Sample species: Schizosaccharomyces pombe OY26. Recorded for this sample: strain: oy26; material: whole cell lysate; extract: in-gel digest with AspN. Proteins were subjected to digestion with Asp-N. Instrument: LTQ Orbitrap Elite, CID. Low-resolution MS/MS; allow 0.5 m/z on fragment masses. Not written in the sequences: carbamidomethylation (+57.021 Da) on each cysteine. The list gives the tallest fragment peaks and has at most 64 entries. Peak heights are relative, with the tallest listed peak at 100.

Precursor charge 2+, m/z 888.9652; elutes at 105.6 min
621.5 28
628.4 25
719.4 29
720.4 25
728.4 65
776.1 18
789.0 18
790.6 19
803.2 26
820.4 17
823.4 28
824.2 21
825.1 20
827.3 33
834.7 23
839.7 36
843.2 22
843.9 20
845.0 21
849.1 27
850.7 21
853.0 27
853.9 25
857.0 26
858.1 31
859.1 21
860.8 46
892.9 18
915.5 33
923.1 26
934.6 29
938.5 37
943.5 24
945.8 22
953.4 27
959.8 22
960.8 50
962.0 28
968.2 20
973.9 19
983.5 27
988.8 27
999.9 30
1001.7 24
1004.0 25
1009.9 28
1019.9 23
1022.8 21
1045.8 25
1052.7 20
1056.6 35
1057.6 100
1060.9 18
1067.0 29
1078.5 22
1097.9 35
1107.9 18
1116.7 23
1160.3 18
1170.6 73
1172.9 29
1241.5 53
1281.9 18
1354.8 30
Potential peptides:
1. DAIDGISKSAVLALTSES - 0.90
Modified residues: none; Share of listed intensity explained: 18%; Protein match: Mevalonate kinase (erg12, Q09780); Protein's organism: Schizosaccharomyces pombe; Precursor neutral mass: 1775.916 Da
Ion assignments:
621.5 28 none
628.4 25 none
719.4 29 none
720.4 25 none
728.4 65 b15 2+
776.1 18 none
789.0 18 none
790.6 19 none
803.2 26 none
820.4 17 none
823.4 28 none
824.2 21 none
825.1 20 none
827.3 33 none
834.7 23 none
839.7 36 none
843.2 22 none
843.9 20 none
845.0 21 none
849.1 27 none
850.7 21 none
853.0 27 none
853.9 25 none
857.0 26 none
858.1 31 none
859.1 21 none
860.8 46 none
892.9 18 none
915.5 33 none
923.1 26 none
934.6 29 none
938.5 37 none
943.5 24 none
945.8 22 none
953.4 27 none
959.8 22 none
960.8 50 none
962.0 28 none
968.2 20 none
973.9 19 none
983.5 27 none
988.8 27 none
999.9 30 none
1001.7 24 none
1004.0 25 none
1009.9 28 none
1019.9 23 none
1022.8 21 none
1045.8 25 none
1052.7 20 none
1056.6 35 none
1057.6 100 b11
1060.9 18 none
1067.0 29 none
1078.5 22 none
1097.9 35 none
1107.9 18 none
1116.7 23 none
1160.3 18 none
1170.6 73 b12
1172.9 29 none
1241.5 53 b13
1281.9 18 none
1354.8 30 b14